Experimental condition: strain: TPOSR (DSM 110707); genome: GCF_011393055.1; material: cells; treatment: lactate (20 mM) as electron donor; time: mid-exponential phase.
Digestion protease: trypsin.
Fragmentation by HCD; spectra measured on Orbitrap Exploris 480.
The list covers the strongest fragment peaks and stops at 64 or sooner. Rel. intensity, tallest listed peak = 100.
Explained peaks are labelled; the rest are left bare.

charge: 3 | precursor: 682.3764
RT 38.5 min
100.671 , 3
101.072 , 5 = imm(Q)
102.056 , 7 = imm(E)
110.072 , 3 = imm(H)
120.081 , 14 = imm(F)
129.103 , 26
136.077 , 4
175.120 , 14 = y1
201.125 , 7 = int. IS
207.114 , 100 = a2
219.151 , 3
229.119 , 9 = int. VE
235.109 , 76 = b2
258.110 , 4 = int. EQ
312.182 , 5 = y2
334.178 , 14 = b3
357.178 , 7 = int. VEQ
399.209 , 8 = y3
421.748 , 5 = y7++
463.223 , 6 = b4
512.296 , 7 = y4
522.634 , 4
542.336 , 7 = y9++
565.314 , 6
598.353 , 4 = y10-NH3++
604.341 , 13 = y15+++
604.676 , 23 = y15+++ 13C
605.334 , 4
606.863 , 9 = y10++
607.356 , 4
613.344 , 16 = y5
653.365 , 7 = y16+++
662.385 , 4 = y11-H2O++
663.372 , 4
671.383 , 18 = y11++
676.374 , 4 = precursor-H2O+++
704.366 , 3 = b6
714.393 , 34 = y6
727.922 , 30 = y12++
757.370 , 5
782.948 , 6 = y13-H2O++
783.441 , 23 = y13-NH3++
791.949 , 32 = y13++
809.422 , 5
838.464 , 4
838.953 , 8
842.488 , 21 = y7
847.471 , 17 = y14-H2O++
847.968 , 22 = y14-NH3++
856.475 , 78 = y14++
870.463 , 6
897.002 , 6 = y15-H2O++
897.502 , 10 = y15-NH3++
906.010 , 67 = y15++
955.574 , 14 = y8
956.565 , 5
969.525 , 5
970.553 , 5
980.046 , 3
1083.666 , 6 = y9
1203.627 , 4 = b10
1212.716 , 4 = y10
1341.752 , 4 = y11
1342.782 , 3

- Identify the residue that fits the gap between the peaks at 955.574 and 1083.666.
  With a residue mass of 128.095, lysine (K) matches the gap of 128.092.

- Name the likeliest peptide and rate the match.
  SFVEQLEEKLKTTISHR
ID confidence: very strong, 99%